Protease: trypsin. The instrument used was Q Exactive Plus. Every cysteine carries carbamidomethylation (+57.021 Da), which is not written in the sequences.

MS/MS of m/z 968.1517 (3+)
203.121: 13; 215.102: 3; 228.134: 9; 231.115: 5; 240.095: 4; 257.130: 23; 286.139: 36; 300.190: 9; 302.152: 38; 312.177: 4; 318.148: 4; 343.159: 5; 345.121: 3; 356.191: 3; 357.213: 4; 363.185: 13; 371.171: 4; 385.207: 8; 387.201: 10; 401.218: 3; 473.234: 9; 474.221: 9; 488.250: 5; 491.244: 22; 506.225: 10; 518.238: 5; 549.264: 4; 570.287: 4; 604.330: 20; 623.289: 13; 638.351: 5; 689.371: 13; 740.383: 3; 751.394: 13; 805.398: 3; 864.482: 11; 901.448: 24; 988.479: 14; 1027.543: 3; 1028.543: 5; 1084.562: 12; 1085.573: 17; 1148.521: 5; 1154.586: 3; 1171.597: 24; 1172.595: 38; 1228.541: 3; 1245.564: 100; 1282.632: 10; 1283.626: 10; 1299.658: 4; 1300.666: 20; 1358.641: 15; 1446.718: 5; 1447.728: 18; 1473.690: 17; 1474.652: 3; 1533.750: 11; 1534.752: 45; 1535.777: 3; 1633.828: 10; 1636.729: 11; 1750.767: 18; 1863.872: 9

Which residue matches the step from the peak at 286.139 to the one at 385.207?
Between the peaks lies a gap of 99.068, matching valine (V), for which the residue mass is 99.068.

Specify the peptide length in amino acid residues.
It contains 25 residues.

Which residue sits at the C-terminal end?
R, that is, arginine.

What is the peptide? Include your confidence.
1. GIDVQQVSLVINYDLPCSPDTYIHR (0.99)

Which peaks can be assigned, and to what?
1245.564 is y10; 286.139 is b3; 901.448 is y7; 1300.666 is y22-NH3 2+; 1750.767 is y14; 1473.690 is y12; 1358.641 is y11; 988.479 is y8; 689.371 is y5; 623.289 is y10 2+; 1636.729 is y13; 506.225 is int INYD; 1863.872 is y15; 300.190 is int VSL; 385.207 is b4; 343.159 is int DVQ; 1148.521 is y9; 357.213 is a4; 312.177 is y2; 371.171 is int LPC; 1228.541 is y10-NH3; 356.191 is int VQQ; 740.383 is b7; 345.121 is int PCS

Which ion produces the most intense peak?
The identity of the m/z 1245.564 peak is y10: the last 10 residues (PCSPDTYIHR), charge 1+.

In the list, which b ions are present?
b3, b4 and b7.

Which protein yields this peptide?
RNA helicase (PBANKA_1331900, A0A509AS99), residues 325 to 349.

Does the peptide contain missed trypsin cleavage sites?
Count: 0.